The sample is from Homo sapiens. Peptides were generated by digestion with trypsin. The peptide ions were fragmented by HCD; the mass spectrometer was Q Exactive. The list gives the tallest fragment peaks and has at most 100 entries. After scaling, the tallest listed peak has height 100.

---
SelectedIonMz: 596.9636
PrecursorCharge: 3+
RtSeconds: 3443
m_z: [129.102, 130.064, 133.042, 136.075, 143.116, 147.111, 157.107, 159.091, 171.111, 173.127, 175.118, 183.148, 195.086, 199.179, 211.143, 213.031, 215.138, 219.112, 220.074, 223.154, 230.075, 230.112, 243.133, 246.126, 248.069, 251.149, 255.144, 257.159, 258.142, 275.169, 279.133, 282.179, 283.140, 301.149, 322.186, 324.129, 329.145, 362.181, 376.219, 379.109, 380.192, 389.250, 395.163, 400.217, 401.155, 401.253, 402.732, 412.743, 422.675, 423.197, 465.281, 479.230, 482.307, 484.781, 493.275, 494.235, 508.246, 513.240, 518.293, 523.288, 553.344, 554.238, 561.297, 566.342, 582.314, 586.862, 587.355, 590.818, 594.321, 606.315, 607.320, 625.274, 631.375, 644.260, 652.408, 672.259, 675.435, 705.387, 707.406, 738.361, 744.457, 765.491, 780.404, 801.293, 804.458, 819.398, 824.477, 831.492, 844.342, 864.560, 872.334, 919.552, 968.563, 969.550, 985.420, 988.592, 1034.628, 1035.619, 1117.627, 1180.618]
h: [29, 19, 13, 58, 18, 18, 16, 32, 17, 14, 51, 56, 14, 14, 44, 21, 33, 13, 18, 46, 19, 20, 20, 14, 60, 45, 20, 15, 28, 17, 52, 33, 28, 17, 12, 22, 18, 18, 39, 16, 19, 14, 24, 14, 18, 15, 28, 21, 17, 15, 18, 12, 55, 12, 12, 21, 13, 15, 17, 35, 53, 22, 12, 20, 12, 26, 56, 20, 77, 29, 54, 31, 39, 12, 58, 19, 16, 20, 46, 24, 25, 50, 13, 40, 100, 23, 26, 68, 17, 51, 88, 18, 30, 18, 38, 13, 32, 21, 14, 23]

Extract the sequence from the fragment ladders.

Precursor neutral mass is 1787.869 Da (m/z 596.9636, charge state 3+).

y series read C-terminus first; origin at water plus a proton (19.018):
y1 147.111: +128.093 = K
y2 275.169: +128.058 = Q
y3 376.219: +101.050 = T
y4 523.288: +147.069 = F
y5 594.321: +71.033 = A
y6 707.406: +113.085 = L/I
y7 804.458: +97.052 = P
y9 988.592: +184.134 = a gap that could be A + L/I
y10 1117.627: +129.035 = E
Subtract the last y ion from the whole peptide (MH+): 671.25 = a gap of unknown composition

b series read N-terminus first; origin at a proton (1.007):
b2 248.069: +247.062 = a gap that could be C(+57.02) + S
b3 379.109: +131.040 = M
b 672.259: +293.150 = a gap that could be H + R
b 801.293: +129.034 = E
b 872.334: +71.041 = A
b 985.420: +113.086 = L/I

So far the sequence reads (247.062 Da)M(293.150 Da)EALPLAFTQK, with masses in place of the unread parts. Each L may be isoleucine.

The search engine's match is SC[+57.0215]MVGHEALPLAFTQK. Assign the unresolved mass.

247.062 Da is SC[+57.0215], whose residues add up to 247.063.
293.150 Da is VGH, whose residues add up to 293.149.
The whole peptide comes to 1787.870 Da, against 1787.869 measured.

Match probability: 0.99
Annotation: y1-18 (129.102) | immonium C(cam) (133.042) | y1 (147.111) | a2 (220.074) | b2 (248.069) | y2-18 (257.159) | y2-17 (258.142) | y2 (275.169) | internal ALP (282.179) | internal GHE (324.129) | y3 (376.219) | b3 (379.109) | internal GHEA (395.163) | b7^2 (401.155) | y7^2 (402.732) | internal VGHE (423.197) | y4 (523.288) | y5 (594.321) | a6 (644.260) | b6 (672.259) | y6 (707.406) | b7 (801.293) | y7 (804.458) | a8 (844.342) | b8 (872.334) | b9 (985.420) | y9 (988.592) | y10 (1117.627)